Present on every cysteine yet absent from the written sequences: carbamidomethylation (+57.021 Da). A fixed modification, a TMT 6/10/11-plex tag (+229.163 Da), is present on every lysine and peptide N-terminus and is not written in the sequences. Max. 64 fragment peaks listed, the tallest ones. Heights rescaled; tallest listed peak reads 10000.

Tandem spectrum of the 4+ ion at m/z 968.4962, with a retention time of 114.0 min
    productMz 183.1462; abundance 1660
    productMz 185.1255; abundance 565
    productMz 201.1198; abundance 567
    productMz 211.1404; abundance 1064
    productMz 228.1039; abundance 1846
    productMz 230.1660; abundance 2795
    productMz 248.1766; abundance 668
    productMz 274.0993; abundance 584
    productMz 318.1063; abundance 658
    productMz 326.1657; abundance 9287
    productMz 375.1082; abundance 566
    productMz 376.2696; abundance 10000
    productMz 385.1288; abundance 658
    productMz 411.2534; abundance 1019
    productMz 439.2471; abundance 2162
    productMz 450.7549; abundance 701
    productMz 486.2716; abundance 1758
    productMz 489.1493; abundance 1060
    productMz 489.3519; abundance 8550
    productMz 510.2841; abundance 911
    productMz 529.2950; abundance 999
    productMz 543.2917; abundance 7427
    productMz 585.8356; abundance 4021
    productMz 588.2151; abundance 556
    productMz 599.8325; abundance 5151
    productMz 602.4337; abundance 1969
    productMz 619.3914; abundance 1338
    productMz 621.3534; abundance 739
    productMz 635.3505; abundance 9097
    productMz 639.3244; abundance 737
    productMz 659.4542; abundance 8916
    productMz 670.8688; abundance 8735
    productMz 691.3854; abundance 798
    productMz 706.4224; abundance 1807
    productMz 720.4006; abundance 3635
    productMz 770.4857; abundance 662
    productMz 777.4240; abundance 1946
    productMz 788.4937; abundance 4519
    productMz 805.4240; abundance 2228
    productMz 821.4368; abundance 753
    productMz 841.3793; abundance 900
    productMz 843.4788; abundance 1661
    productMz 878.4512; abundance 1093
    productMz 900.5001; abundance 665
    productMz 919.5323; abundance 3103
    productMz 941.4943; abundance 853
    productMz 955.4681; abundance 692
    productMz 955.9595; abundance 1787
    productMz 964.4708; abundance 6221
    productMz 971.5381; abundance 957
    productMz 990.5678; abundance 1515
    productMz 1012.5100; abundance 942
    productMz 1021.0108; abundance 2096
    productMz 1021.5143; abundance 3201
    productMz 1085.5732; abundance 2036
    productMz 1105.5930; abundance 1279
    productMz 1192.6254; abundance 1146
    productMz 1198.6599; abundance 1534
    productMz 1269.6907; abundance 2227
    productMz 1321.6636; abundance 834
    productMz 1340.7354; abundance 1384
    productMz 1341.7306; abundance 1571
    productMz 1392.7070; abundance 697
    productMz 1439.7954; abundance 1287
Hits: {"YLLSHGANIAAVNSDGDLPLDLAESDAMEGLLK": "99%"}
Modified residues: only the fixed ones
Formula: C164[13C]8H278N40[15N]2O56S
Explained intensity: 89%
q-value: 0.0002
From protein: Protein phosphatase 1 regulatory subunit 12C (Ppp1r12c, Q3UMT1)
Position in protein: 156-188
Fragment assignments:
376.2696 y1
489.3519 y2
602.4337 y3
659.4542 y4
788.4937 y5
919.5323 y6
990.5678 y7
1105.5930 y8
1192.6254 y9
1321.6636 y10
1392.7070 y11
619.3914 b3
706.4224 b4
843.4788 b5
900.5001 b6
450.7549 b6^2
971.5381 b7
486.2716 b7^2
1085.5732 b8
543.2917 b8^2
1198.6599 b9
599.8325 b9^2
1269.6907 b10
635.3505 b10^2
1340.7354 b11
670.8688 b11^2
1439.7954 b12
720.4006 b12^2
777.4240 b13^2
878.4512 b15^2
964.4708 b17^2
1021.0108 b18^2
770.4857 y5-H2O
1021.5143 y17-NH3^2
955.4681 b17-H2O^2
955.9595 b17-NH3^2
1012.5100 b18-NH3^2
183.1462 internal-LP-CO
185.1255 internal-IA
201.1198 internal-LS
211.1404 internal-LP
274.0993 internal-SDA
318.1063 internal-DAM
326.1657 internal-DLP
375.1082 internal-SDGD
439.2471 internal-DLPL
510.2841 internal-PLDLA
639.3244 internal-PLDLAE
230.1660 tag ion
1341.7306 b11 13C

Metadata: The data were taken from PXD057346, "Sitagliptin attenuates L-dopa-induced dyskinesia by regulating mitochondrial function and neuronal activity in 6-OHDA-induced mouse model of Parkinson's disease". Sample organism: Mus musculus. Sample details: run type: fraction series; material: striatum; mixed conditions: vehicle + L-dopa and sitagliptin + L-dopa; fraction: fraction 03. The proteins had been digested by trypsin. Fragment spectra were generated by HCD and measured on Orbitrap Exploris 240.